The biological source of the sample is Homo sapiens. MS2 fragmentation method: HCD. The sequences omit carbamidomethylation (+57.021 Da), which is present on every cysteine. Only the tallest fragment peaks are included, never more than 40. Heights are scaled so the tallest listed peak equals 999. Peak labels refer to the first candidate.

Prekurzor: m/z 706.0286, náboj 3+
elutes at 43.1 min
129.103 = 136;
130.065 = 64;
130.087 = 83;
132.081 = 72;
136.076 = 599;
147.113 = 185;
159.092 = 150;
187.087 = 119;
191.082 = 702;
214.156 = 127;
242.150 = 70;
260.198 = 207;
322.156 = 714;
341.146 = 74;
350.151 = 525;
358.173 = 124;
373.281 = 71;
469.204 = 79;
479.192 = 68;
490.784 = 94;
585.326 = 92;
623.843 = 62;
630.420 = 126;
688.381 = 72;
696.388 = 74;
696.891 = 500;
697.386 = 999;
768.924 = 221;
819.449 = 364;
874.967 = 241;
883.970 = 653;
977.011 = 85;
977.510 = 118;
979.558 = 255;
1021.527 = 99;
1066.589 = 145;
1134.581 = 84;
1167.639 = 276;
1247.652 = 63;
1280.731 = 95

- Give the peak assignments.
  147.11: y1, 260.20: y2, 373.28: y3, 630.42: y5, 979.56: y8, 1066.59: y9, 1167.64: y10, 1280.73: y11, 768.92: y14++, 819.45: y15++, 883.97: y16++, 977.01: y17++, 350.15: b2, 479.19: b3, 129.10: y1-H2O, 130.09: y1-NH3, 696.39: y12-NH3++, 874.97: y16-H2O++, 322.16: a2, 214.16: internal-QI-CO, 242.15: internal-QI, 358.17: internal-TGAQ, 136.08: immonium Y, 159.09: immonium W, 977.51: y17++ isotope

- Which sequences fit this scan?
  YWETGAQITSPHDKEILK
Estimated probability: 0.99

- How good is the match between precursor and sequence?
  The computed m/z is 706.0285; the error is therefore +0.1 ppm.

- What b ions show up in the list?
  b2 and b3.